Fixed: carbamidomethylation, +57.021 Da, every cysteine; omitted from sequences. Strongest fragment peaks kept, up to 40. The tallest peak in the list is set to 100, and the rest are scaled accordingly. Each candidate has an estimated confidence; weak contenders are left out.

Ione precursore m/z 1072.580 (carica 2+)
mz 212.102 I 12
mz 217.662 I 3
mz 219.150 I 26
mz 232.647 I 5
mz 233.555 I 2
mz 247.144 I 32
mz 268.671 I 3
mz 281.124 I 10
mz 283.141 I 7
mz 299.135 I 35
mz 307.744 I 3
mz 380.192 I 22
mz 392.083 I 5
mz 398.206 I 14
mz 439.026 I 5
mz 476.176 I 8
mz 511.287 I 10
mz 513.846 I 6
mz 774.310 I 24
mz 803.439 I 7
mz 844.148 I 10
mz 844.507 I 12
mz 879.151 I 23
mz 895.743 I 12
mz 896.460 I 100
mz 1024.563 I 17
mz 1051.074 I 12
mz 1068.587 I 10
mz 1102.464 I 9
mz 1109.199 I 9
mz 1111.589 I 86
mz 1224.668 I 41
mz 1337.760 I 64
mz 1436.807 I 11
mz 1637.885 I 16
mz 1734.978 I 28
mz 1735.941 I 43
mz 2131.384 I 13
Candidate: VFYPNSVLISKPISNFYR - 0.99
Modifications: none
Cleavages seen: 9 of 17
Residues the ladder does not order: V1-F2, N5-S6, P12-R18
Explained peaks: 212.10 = internal PN, 219.15 = a2, 247.14 = b2, 281.12 = internal PNS-H2O, 299.14 = internal PNS, 398.21 = internal PNSV, 511.29 = internal PNSVL, 896.46 = y7, 1024.56 = y8, 1111.59 = y9, 1224.67 = y10, 1337.76 = y11, 1436.81 = y12, 1637.89 = y14, 1734.98 = y15

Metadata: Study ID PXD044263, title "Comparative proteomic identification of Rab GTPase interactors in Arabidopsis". Sampled organism(s): Arabidopsis thaliana. Recorded for this sample: strain: Col-0; material: roots; treatment: naphthyl acetic acid; dose: 5 µM; time: 3 days after treatment (17 days growth); medium: 0.3x Murashige and Skoog, 1% sucrose, liquid; extract: anti-GFP co-immunoprecipitation of crosslinked microsomes. Protein digestion was performed with trypsin. The mass spectrometer used for acquisition was Q Exactive.